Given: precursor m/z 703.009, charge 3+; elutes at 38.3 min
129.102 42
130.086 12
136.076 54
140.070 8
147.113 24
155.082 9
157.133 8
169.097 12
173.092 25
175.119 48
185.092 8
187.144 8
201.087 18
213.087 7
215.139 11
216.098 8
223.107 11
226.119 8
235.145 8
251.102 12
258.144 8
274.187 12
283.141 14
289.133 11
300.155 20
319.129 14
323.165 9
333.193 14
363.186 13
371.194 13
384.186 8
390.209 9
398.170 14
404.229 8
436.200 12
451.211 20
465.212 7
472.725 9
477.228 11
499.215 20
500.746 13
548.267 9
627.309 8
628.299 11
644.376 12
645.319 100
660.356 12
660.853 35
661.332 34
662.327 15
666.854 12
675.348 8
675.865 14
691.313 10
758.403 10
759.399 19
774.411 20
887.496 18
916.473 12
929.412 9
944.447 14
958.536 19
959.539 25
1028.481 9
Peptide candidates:
1. AEQDKHGYVYSAIPANTDK (0.99)
Chemical formula: C92H139N25O32
Explained intensity: 45%
From protein: Peptidase T (pepT, Q73P74)
Residues: 48-66
Organism: Treponema denticola
Precursor neutral mass: 2106.005 Da
Residues the ladder does not order: A1-E2, Q3-Y8, S11-A12, T17-D18
Marked peaks: y1-H2O = 129.102, y1-NH3 = 130.086, imm Y = 136.076, y1 = 147.113, a2 = 173.092, b2 = 201.087, internal PAN = 283.141, y6++ = 323.165, y3 = 363.186, y7-NH3++ = 371.194, internal PANT = 384.186, b8++ = 465.212, y4 = 477.228, internal PANTD = 499.215, y5 = 548.267, y6-H2O = 627.309, y6-NH3 = 628.299, y6 = 645.319, y12-H2O++ = 662.327, b6-H2O = 691.313, y7 = 758.403, y9 = 916.473, b8 = 929.412, b9 = 1028.481

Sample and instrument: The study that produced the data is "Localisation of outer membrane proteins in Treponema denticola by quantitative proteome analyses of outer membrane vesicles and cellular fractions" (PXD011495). The sample was sourced from Treponema denticola ATCC 35405. Sample conditions: strain: ATCC 35405. Digestion protease: trypsin. Measurements were performed with Q Exactive as the instrument.